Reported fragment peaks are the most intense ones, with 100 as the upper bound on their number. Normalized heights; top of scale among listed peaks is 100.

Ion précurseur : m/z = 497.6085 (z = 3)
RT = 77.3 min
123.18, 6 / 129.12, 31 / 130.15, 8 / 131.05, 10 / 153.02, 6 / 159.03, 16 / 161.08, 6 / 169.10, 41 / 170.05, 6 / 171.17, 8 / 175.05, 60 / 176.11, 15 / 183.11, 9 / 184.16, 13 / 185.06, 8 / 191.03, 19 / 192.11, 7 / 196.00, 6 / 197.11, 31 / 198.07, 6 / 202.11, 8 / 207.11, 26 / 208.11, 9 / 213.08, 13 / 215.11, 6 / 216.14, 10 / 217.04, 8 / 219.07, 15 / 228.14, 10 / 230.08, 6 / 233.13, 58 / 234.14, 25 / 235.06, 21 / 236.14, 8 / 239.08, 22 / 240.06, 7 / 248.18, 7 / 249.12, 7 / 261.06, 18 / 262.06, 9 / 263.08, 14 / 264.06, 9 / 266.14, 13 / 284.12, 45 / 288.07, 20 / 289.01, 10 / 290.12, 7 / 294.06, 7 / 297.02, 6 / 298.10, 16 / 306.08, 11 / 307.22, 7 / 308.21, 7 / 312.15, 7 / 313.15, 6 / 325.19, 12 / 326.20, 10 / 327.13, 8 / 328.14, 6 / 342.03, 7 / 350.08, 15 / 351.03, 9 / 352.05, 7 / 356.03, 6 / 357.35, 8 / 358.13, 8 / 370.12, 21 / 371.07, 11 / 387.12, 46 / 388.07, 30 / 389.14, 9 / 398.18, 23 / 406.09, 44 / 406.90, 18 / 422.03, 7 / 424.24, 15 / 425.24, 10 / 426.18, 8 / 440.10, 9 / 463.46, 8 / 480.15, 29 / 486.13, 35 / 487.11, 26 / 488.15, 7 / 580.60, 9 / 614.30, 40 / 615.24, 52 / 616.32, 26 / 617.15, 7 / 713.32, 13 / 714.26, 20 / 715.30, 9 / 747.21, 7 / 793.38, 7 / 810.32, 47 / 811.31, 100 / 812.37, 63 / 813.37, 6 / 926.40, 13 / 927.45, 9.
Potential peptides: {"LFASFDPVKVPDR": "99%"}
Molecular formula: C70H107N17O19 | Calculated mass: 1489.7929 Da | Mass error: +7.2 ppm | Bond coverage: 7 of 12 | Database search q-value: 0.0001
Assigned peaks:
y1 175.05
y3 387.12
y4 486.13
y5 614.30
y6 713.32
y6^2 357.35
y7 810.32
y7^2 406.09
b2 261.06
y3-NH3 370.12
y7-NH3 793.38
a2 233.13

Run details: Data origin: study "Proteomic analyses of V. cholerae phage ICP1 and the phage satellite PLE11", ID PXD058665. Organisms in this study: Vibrio cholerae O1 biovar El Tor str. N16961 and Vibrio phage ICP1_2006_E. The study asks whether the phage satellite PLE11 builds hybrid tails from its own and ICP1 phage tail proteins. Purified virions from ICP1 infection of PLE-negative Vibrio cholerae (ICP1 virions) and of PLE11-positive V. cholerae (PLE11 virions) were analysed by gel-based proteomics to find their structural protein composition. The peptides result from digestion with trypsin. Spectra were recorded on Orbitrap Fusion Lumos using HCD fragmentation. Fragment masses are of low resolution, good to about 0.5 m/z.